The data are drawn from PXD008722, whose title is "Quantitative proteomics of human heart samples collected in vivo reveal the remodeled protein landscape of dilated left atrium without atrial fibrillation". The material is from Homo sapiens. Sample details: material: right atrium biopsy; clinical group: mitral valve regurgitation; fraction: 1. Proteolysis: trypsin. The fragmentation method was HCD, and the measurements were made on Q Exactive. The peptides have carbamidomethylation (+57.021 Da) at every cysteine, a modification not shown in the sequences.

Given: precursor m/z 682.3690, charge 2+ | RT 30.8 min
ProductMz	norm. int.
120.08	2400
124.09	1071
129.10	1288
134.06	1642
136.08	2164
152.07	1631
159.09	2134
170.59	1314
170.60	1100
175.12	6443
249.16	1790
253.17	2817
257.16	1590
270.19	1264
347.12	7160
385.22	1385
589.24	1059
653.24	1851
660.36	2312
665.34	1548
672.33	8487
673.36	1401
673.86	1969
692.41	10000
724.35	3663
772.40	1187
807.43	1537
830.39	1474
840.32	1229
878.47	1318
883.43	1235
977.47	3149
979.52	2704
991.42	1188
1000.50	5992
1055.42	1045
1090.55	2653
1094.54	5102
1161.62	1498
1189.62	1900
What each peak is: y_1 175.12, y_6 692.41, y_7 807.43, y_8 878.47, y_9 979.52, y_10 1094.54, b_2 270.19, b_3 385.22, b_6 672.33, b_8 830.39, b_9 977.47, b_10 1090.55, b_11 1189.62, y_2-NH3 257.16, b_2-NH3 253.17, a_11 1161.62, p-H2O++ 673.36, p-NH3++ 673.86, immonium F 120.08
Proposed peptide: LRDTADGTFLVR [0.99]
Modifications: none
Chemical formula: C59H98N18O19
Error: -1.6 ppm
Source protein: Phosphatidylinositol 3-kinase regulatory subunit alpha (PIK3R1, P27986)
Residues: 347-358
Neutral mass: 1362.723 Da
Stretches of unproven order: L1-R2, G7-T8